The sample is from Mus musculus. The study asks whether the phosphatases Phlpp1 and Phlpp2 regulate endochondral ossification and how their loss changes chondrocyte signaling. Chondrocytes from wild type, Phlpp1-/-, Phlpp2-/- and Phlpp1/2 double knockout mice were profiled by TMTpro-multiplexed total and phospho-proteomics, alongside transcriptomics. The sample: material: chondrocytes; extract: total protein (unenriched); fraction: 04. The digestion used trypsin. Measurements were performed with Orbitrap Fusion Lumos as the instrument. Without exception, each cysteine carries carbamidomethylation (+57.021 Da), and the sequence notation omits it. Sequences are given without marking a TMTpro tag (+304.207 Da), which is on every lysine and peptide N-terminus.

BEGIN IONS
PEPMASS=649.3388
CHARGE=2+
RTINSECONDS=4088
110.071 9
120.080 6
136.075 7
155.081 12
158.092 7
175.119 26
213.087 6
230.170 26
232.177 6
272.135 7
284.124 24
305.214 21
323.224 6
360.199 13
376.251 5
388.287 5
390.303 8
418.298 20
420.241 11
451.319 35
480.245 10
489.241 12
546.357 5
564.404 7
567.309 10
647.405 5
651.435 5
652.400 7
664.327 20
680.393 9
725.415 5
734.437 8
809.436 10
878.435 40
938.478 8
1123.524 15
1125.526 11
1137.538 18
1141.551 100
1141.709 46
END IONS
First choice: DFLEEANR
Estimated confidence: confident
Modifications: only the fixed ones
Chemical formula: C50[13C]7H89N13[15N]2O19
Theoretical neutral mass: 1296.6635 Da
Error: -0.3 ppm
Explained intensity: 31%
Bonds covered: 6 of 7
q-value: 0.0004
Measured neutral mass: 1296.663 Da
Order not shown by the fragments: A6-N7
Identified fragments: 175.119 y1, 360.199 y3, 489.241 y4, 878.435 y7, 420.241 b1, 567.309 b2, 680.393 b3, 809.436 b4, 938.478 b5, 158.092 y1-NH3, 272.135 y2-NH3, 652.400 a3, 120.080 F immonium, 305.214 intact tag